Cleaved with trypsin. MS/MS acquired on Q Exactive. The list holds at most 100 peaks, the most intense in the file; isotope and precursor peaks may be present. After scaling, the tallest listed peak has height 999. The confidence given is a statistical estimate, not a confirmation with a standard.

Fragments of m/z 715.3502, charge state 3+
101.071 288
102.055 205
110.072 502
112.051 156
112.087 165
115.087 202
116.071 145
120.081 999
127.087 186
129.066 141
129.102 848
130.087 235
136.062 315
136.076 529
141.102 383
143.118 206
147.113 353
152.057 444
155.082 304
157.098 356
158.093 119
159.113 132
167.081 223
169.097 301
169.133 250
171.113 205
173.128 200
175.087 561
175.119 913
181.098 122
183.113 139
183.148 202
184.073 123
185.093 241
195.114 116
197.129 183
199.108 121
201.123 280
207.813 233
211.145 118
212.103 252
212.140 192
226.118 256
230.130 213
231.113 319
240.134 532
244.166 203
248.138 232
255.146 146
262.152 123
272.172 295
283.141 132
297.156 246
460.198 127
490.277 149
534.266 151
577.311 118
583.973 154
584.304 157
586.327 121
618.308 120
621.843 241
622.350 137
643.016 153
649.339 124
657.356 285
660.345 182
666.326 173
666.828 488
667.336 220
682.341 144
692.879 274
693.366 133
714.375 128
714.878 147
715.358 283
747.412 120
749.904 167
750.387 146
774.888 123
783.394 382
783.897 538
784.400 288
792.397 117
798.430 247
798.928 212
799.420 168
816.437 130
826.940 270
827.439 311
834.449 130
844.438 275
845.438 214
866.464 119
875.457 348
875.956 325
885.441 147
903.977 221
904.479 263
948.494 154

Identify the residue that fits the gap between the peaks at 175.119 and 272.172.
Here the gap is 97.053, a match for proline (P) with its residue mass of 97.053.

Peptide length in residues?
22 amino acid residues.

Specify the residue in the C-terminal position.
R (arginine).

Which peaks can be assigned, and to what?
* 101.071 = immonium Q
* 112.087 = immonium R-17
* 158.093 = y1-17
* 169.097 = b2-98
* 175.119 = y1
* 212.103 = internal-GPG
* 226.118 = internal-AGP
* 240.134 = b3-98
* 255.146 = y2-17
* 272.172 = y2
* 283.141 = internal-PNA
* 297.156 = b4-98
* 577.311 = y11-18(2+)
* 586.327 = y11(2+)
* 621.843 = y12(2+)
* 622.350 = y12(2+)+i
* 657.356 = y13(2+)
* 692.879 = y14(2+)
* 715.358 = p(3+)
* 749.904 = y15(2+)
* 798.430 = y16(2+)
* 798.928 = y16(2+)+i
* 826.940 = y17(2+)
* 827.439 = y17(2+)+i
* 866.464 = y18-18(2+)
* 875.457 = y18(2+)
* 875.956 = y18(2+)+i
* 903.977 = y19(2+)
* 904.479 = y19(2+)+i

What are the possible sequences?
S[+79.9663]VAGPGPNAAAQAAVTAAMRPR 0.99

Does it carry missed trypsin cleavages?
Zero missed sites.

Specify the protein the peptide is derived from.
C2H2 transcription factor (NCU09496, Q7S009), residues 147 to 168.

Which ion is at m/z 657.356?
The peak at m/z 657.356 comes from y13(2+), that is, the last 13 residues (AAQAAVTAAMRPR), charge 2+.